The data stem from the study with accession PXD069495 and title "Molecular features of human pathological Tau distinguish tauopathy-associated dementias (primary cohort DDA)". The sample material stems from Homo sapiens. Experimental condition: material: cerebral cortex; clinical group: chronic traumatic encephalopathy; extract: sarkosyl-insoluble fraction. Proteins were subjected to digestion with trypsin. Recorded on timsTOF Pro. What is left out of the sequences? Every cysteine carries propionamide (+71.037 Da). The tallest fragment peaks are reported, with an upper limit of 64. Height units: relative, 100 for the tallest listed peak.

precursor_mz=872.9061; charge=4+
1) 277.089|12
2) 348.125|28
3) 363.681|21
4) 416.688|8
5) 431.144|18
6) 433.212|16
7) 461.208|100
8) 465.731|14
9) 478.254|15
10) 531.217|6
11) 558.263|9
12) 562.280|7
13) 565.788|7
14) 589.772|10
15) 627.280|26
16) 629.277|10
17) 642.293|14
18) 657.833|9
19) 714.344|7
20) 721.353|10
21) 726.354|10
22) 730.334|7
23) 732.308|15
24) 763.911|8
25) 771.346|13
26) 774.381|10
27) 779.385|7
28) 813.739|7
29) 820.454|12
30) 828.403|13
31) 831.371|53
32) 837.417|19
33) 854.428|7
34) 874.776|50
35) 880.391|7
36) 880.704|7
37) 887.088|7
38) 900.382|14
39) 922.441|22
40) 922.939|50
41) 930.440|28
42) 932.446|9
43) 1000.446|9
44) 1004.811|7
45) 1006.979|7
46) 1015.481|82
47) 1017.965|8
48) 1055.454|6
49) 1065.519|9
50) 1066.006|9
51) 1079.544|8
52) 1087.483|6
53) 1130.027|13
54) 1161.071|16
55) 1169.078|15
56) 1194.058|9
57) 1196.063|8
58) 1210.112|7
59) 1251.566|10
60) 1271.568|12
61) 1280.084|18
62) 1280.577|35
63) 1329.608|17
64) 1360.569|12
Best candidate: M(+15.99)EAIPCVVGDEEVWTSDVQYQVSPFNHGHK, 0.99
Elemental formula: C153H226N40O50S2
Error: +4.0 ppm
Protein match: Delta-1-pyrroline-5-carboxylate dehydrogenase, mitochondrial (ALDH4A1, P30038)
Residues: 61-90
Organism: Homo sapiens
Order not fixed by the main ion series: M1-E2, T15-S16, D17-V18, Q19-N26, H27-K30
What each peak is: 478.254 (y4+) | 721.353 (y12++) | 828.403 (y14++) | 922.441 (y16++) | 1015.481 (y17++) | 1194.058 (y20++) | 1251.566 (y21++) | 1280.084 (y22++) | 1329.608 (y23++) | 277.089 (b2+) | 348.125 (b3+) | 461.208 (b4+) | 558.263 (b5+) | 732.308 (b6+) | 831.371 (b7+) | 930.440 (b8+) | 1360.569 (b12+) | 1006.979 (y17-NH3++) | 1271.568 (y22-NH3++) | 433.212 (a4+) | 431.144 (int. GDEE) | 642.293 (int. PCVVGD) | 1280.577 (y22++ 13C)